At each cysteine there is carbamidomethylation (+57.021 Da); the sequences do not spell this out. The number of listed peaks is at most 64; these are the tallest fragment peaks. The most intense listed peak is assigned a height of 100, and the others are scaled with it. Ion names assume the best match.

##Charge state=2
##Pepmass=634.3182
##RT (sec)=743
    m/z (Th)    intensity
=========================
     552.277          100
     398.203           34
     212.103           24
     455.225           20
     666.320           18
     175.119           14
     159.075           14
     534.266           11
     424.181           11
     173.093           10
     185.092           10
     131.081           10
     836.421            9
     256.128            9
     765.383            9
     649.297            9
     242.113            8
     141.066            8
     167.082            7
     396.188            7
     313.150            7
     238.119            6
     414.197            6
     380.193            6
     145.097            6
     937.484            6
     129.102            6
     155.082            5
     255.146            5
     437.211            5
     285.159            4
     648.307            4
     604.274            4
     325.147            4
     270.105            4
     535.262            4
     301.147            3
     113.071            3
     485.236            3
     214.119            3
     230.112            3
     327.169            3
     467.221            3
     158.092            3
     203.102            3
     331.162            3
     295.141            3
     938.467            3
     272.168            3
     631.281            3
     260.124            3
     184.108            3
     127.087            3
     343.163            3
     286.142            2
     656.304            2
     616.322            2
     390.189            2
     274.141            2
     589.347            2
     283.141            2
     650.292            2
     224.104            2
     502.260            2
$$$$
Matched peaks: [(127.087, "internal PG-CO"), (129.102, "y1-H2O"), (131.081, "a2"), (141.066, "b2-H2O"), (145.097, "internal AT-CO"), (155.082, "internal PG"), (159.075, "b2"), (173.093, "internal AT"), (185.092, "internal TT-H2O"), (203.102, "internal TT"), (212.103, "b3-H2O"), (214.119, "internal VN"), (230.112, "b3"), (242.113, "internal SAT-H2O"), (256.128, "internal ATT-H2O"), (260.124, "internal SAT"), (274.141, "internal ATT"), (283.141, "y3-H2O"), (301.147, "y3"), (313.150, "b4-H2O"), (325.147, "y7-NH3 2+"), (331.162, "b4"), (380.193, "y4-H2O"), (398.203, "y4"), (414.197, "b5-H2O"), (437.211, "y5-H2O"), (455.225, "y5"), (485.236, "b6-H2O"), (534.266, "y6-H2O"), (535.262, "y6-NH3"), (552.277, "y6"), (648.307, "y7-H2O"), (649.297, "y7-NH3"), (666.320, "y7"), (765.383, "y8"), (836.421, "y9"), (937.484, "y10")]
Proposed sequence: ASATTAVNPGPD[Dehydrated]GK [high]
PTMs: dehydration on D12
Molecular formula: C53H86N16O20
Mass error: +1.1 ppm
Bond coverage: 10 of 13
Measured neutral mass: 1266.622 Da
Stretches of unproven order: A1-S2, D12-K14

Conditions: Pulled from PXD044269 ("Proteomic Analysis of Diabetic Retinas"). This sample is of Mus musculus origin. Conditions of this sample: strain: C57BL/6J; material: retina; extract: global proteome (no glycan enrichment). Peptides were produced with trypsin as the protease. Instrument and fragmentation method: LTQ Orbitrap Velos, HCD.